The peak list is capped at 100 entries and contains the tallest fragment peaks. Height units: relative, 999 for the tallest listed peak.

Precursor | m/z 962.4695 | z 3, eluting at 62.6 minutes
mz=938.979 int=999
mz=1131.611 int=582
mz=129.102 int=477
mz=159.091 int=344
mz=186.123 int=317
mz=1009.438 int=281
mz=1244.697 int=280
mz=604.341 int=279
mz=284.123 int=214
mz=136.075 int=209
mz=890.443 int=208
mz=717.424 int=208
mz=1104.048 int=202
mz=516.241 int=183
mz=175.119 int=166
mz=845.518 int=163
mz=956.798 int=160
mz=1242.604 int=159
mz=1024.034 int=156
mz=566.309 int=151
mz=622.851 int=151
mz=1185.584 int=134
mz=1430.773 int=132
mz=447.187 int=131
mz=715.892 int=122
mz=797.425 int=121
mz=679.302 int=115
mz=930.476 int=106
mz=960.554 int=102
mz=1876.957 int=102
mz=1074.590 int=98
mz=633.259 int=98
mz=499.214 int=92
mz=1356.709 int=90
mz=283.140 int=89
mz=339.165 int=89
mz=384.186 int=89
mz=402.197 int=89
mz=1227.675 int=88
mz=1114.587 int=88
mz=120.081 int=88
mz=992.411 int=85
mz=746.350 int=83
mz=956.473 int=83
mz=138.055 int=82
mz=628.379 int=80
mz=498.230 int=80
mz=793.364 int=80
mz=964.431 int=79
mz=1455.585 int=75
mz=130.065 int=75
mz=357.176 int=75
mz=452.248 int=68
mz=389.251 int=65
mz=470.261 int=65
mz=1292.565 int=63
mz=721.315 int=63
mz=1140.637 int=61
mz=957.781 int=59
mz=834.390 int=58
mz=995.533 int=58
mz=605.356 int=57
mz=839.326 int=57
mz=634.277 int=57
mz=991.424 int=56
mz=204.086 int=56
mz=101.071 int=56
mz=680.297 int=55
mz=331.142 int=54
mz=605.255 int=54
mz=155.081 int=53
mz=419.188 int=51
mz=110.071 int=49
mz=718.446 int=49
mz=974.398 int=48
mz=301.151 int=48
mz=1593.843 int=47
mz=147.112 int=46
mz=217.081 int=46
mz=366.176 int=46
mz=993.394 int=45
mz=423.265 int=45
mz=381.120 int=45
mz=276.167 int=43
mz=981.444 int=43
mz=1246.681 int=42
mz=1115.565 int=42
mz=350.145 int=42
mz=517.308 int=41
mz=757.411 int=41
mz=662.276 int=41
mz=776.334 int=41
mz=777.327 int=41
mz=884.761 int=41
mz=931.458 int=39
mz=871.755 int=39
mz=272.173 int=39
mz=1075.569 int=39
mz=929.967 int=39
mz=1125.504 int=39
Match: TDGKNYC[+57.0215]GLPGEYWLGNDKISQLTR [0.99]
Mods: carbamidomethylation on C7
Elemental formula: C126H193N35O41S
Calculated monoisotopic mass: 2884.3814 Da
Mass error: +1.8 ppm
Intensity explained: 74%
Protein match: Fibrinogen beta chain (FGB, P02675)
Taxon: Homo sapiens
Neutral mass: 2884.387 Da
Fragment annotation: immonium Q 101.071; immonium Y 136.075; internal PG 155.081; immonium W 159.091; y1 175.119; y3-H2O²⁺ 186.123; b2 217.081; y2 276.167; internal PGE 284.123; internal DGK 301.151; internal C[+57.0215]GL 331.142; internal YC[+57.0215]G 381.120; b4-H2O 384.186; y3 389.251; b4 402.197; y7²⁺ 423.265; internal PGEY 447.187; b5-H2O 498.230; b5-NH3 499.214; b5 516.241; y4 517.308; y10²⁺ 566.309; y5 604.341; y11²⁺ 622.851; b6-NH3 662.276; b6 679.302; y12²⁺ 715.892; y6 717.424; internal PGEYWL 746.350; y13²⁺ 797.425; b7 839.326; y7 845.518; y23³⁺ 890.443; y16-H2O²⁺ 929.967; y16-NH3²⁺ 930.476; y16²⁺ 938.979; precursor-H2O³⁺ 956.473; precursor-NH3³⁺ 956.798; y8 960.554; a9 981.444; b9-H2O 991.424; b9-NH3 992.411; y17²⁺ 995.533; b9 1009.438; y18²⁺ 1024.034; y9 1074.590; y19²⁺ 1104.048; y10-NH3 1114.587; y10 1131.611; y20²⁺ 1185.584; y11-NH3 1227.675; y21²⁺ 1242.604; y11 1244.697; b12 1292.565; y12 1430.773; y13 1593.843; y16 1876.957

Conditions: The sample was taken from Homo sapiens. Fragmentation: HCD.